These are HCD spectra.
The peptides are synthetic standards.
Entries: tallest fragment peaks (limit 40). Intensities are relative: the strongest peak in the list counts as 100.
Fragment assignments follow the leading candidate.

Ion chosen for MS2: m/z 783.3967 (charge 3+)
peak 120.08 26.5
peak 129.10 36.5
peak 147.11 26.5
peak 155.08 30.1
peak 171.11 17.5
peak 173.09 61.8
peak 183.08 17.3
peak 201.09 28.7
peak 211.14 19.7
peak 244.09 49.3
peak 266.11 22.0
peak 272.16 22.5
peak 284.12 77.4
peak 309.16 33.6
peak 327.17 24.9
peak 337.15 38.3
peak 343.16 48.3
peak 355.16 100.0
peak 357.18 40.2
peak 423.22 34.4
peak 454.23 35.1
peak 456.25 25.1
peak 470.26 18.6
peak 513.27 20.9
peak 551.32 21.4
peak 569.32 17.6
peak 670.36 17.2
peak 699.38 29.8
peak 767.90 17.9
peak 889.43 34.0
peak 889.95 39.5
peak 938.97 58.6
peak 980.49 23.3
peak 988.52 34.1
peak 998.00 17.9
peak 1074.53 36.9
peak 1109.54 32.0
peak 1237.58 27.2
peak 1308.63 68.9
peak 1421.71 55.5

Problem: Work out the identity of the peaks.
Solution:
immonium F 120.08
y1-H2O 129.10
y1 147.11
internal-AV 171.11
a2 173.09
b2-H2O 183.08
b2 201.09
internal-DQ 244.09
internal-TAV 272.16
b3-H2O 284.12
internal-VDQ 343.16
b4-H2O 355.16
internal-DQI 357.18
y3 423.22
b5-H2O 454.23
internal-VDQI 456.25
internal-DQIL 470.26
y4 551.32
y12(2+) 767.90
y14(2+) 889.43
y15(2+) 938.97
y7 980.49
y16(2+) 988.52
y8 1109.54
y9 1237.58
y10 1308.63
y11 1421.71

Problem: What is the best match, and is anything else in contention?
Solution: EATAVVDQILAQEENWKFEK (99%)